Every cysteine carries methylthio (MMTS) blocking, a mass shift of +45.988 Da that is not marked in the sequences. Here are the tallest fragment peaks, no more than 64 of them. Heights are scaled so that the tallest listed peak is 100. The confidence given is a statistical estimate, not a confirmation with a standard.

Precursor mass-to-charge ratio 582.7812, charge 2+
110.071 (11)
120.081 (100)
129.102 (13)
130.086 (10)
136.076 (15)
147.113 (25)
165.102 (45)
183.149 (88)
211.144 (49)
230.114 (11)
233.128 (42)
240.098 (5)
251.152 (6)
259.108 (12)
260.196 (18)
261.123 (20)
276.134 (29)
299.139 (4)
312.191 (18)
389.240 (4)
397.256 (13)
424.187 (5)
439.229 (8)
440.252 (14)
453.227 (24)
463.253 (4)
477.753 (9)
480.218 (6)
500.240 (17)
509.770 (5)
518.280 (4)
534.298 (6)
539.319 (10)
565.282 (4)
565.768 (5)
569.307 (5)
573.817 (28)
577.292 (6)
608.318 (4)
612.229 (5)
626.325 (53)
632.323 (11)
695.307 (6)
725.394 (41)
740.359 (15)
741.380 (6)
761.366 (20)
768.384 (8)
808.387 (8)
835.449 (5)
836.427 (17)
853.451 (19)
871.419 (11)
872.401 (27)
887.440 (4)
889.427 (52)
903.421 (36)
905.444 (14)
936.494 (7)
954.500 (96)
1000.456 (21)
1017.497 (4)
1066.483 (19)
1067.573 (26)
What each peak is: 120.081 -> immonium F, 129.102 -> y1-18, 130.086 -> y1-17, 147.113 -> y1, 259.108 -> b2-17, 260.196 -> y2, 276.134 -> b2, 389.240 -> y3, 500.240 -> y8-18(2+), 518.280 -> y4, 632.323 -> y5, 761.366 -> y6, 871.419 -> y7-18, 872.401 -> y7-17, 889.427 -> y7
Peptide candidates:
#1 FQQENEELK - 99%
PTMs: none
Theoretical neutral mass: 1163.5459 Da
Error: +1.7 ppm
Intensity explained: 28%
Cleavages seen: 7 of 8
Taxon: Rattus norvegicus
Order not fixed by the main ion series: F1-Q2

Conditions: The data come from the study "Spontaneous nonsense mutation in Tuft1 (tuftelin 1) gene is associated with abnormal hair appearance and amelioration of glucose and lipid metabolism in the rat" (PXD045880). The specimen is from Rattus norvegicus. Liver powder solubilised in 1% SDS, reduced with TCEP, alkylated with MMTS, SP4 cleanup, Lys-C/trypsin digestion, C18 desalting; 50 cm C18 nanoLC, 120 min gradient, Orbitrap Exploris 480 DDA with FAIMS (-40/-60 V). Cleaved with trypsin. Fragmentation: HCD; instrument: Orbitrap Exploris 480.